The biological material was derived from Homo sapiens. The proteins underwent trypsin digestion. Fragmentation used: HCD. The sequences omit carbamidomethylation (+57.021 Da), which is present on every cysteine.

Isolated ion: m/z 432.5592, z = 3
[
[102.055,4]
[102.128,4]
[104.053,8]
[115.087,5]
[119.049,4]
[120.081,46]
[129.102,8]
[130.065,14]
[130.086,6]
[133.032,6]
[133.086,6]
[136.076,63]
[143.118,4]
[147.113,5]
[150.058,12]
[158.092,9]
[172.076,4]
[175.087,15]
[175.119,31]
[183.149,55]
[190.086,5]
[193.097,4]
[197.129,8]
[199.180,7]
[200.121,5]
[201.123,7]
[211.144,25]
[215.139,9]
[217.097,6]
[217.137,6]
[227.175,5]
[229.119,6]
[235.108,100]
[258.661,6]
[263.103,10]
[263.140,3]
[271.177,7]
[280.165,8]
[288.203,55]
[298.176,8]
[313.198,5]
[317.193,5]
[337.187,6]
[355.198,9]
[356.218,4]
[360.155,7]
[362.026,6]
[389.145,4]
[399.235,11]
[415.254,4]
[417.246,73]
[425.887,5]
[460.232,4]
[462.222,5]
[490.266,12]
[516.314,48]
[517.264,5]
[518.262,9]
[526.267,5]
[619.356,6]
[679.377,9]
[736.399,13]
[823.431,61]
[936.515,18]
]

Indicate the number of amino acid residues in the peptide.
Residues: 11.

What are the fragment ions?
175.119: y1, 288.203: y2, 417.246: y3, 516.314: y4, 258.661: y4(2+), 679.377: y5, 736.399: y6, 823.431: y7, 936.515: y8, 263.103: b2, 360.155: b3, 158.092: y1-17, 271.177: y2-17, 399.235: y3-18, 200.121: y3-18(2+), 235.108: a2, 183.149: internal PL-28, 201.123: internal LS, 211.144: internal PL, 229.119: internal VE, 263.140: internal YV, 280.165: internal PLS-18, 298.176: internal PLS, 355.198: internal PLSG, 518.262: internal PLSGY, 102.055: imm E, 120.081: imm F, 136.076: imm Y

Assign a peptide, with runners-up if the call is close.
DFPLSGYVELR
Posterior probability: 0.99

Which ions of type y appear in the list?
y1, y2, y3, y4, y5, y6, y7 and y8.

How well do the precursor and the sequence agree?
Calculation gives m/z 432.5592, hence an error of 0.0 ppm.

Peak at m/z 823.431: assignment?
The annotation at m/z 823.431 is y7, which stands for the last 7 residues (SGYVELR), charge 1+.